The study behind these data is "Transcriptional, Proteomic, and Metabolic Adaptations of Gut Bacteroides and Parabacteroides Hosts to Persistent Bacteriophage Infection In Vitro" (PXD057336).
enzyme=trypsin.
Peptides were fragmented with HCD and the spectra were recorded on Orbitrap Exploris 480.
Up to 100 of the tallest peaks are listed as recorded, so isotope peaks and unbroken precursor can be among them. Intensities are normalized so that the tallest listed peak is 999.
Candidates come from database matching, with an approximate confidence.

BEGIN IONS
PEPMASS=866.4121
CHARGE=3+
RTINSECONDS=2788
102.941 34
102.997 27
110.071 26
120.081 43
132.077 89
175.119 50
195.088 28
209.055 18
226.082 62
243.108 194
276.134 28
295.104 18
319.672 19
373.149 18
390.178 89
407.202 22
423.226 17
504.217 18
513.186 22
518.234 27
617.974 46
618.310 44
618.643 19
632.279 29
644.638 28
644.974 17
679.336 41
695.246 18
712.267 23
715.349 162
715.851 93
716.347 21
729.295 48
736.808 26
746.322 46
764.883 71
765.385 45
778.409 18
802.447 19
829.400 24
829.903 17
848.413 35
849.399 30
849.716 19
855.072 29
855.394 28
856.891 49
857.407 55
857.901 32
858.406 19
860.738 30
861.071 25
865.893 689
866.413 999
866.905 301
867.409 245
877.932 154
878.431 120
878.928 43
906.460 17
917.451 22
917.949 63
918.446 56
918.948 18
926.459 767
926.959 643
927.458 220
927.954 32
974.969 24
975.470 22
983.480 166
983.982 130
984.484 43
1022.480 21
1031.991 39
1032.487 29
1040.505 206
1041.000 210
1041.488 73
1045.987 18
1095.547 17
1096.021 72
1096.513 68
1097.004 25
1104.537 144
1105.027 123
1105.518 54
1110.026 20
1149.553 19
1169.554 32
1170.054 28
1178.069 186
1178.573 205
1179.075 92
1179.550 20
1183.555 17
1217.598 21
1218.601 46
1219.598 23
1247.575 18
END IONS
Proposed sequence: NQFQNNPPEVPTENNHVGSYRR
How sure: secure, 99%
Modifications: none; Elemental formula: C110H165N37O37; Share of listed intensity explained: 70%; Observed mass: 2596.214 Da; Residues whose order the peaks leave open: N1-Q2, P11-V17, G18-R21
Ions assigned:
110.07: imm(H)
120.08: imm(F)
175.12: y1+
226.08: b2-NH3+
243.11: b2+
276.13: internal-QF
319.67: y5++
373.15: b3-NH3+
390.18: b3+
407.20: internal-SYR
423.23: internal-PPEV
504.22: internal-FQNN
518.23: b4+
632.28: b5+
715.35: y12++
715.85: y12++ isotope
716.35: y12++ 2nd isotope
729.30: b6-NH3+
746.32: b6+
764.88: y13++
765.39: y13++ isotope
829.40: y14++
829.90: y14++ isotope
860.74: prec-NH3+++
861.07: prec-NH3+++ isotope
866.41: prec+++
877.93: y15++
878.43: y15++ isotope
878.93: y15++ 2nd isotope
917.45: y16-H2O++
917.95: y16-NH3++
918.45: y16-NH3++ isotope
918.95: y16-NH3++ 2nd isotope
926.46: y16++
926.96: y16++ isotope
927.46: y16++ 2nd isotope
927.95: y16++ 3rd isotope
974.97: y17-NH3++
975.47: y17-NH3++ isotope
983.48: y17++
983.98: y17++ isotope
984.48: y17++ 2nd isotope
1031.99: y18-NH3++
1032.49: y18-NH3++ isotope
1040.51: y18++
1041.00: y18++ isotope
1096.02: y19-NH3++
1096.51: y19-NH3++ isotope
1104.54: y19++
1169.55: y20-NH3++
1170.05: y20-NH3++ isotope
1178.07: y20++
1178.57: y20++ isotope
1179.08: y20++ 2nd isotope
1247.58: b11-H2O+